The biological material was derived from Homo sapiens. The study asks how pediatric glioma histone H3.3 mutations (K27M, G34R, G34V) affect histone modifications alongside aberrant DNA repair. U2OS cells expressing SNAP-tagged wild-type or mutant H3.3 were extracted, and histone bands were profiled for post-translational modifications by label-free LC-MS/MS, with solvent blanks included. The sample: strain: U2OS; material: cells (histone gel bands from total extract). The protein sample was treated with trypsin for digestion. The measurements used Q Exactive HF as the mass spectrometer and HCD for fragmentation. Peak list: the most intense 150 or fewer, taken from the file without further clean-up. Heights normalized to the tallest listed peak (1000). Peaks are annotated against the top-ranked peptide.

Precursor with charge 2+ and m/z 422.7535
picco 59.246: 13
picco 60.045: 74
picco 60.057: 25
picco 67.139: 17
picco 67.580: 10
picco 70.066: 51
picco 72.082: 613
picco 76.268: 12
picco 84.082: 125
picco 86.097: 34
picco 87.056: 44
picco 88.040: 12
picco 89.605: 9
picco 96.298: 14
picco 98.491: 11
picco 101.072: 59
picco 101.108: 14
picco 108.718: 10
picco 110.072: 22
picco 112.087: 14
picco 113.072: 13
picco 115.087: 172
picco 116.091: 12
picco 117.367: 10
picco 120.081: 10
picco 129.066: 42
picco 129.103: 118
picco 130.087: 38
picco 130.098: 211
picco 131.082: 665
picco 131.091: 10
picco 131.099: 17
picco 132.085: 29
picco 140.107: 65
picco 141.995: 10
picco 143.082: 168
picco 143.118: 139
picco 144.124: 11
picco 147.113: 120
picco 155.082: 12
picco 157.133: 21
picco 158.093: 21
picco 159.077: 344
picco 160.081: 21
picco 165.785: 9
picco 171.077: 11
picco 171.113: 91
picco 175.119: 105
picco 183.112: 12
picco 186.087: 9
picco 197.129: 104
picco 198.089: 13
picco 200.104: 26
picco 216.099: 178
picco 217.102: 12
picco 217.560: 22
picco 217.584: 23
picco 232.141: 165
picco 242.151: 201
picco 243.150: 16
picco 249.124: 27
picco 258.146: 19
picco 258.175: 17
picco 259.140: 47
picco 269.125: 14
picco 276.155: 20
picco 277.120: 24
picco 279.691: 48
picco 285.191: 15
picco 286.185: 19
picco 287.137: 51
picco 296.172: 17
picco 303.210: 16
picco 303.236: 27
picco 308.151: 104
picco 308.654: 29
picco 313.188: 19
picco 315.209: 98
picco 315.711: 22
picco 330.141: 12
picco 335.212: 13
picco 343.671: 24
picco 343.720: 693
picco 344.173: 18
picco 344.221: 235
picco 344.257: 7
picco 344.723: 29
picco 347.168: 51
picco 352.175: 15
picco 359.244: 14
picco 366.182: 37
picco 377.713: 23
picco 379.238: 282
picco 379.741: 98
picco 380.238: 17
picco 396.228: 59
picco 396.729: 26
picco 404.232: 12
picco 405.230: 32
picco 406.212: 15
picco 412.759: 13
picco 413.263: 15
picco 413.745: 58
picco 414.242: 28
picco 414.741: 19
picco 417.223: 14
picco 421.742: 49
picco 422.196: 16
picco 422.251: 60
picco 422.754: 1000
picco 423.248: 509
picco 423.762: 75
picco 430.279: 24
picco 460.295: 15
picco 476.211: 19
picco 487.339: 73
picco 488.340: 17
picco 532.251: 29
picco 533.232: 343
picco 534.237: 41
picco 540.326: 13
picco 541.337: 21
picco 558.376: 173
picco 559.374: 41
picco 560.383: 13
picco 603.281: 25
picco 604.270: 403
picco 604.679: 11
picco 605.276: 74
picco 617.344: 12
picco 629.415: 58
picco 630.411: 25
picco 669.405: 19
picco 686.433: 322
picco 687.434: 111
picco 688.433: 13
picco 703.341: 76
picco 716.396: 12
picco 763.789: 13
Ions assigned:
y1	147.113
y3	487.339
y4	558.376
y4²⁺	279.691
y5	629.415
y5²⁺	315.209
y6	686.433
y6²⁺	343.720
y7²⁺	379.238
b2	159.077
b3	216.099
b4	287.137
y1-H2O	129.103
y1-NH3	130.087
y2-NH3	286.185
y6-NH3	669.405
b3-H2O	198.089
b4-H2O	269.125
a1	60.045
a2	131.082
a4	259.140
parent-H2O²⁺	413.745
parent²⁺	422.754
internal AG-CO	101.072
internal AA-CO	115.087
internal AG	129.066
internal AA	143.082
internal AGA	200.104
imm K-NH3	84.082
imm K	101.108
imm R-NH3	112.087
internal AA-CO+i	116.091
y1-NH3+i	131.091
a2+i	132.085
b2+i	160.081
b3+i	217.102
y5²⁺+i	315.711
y6²⁺+i	344.221
y6²⁺+2i	344.723
y7²⁺+i	379.741
y7²⁺+2i	380.238
y3+i	488.340
y4+i	559.374
y6+i	687.434
y6+2i	688.433
Candidate: SAGAAK(prop)RK (90%)
Mass error: -0.2 ppm
Share of listed intensity explained: 54%
Backbone bonds with an ion: 6 of 7
Species: Homo sapiens
Neutral mass: 843.492 Da
Order taken from the database: K6-R7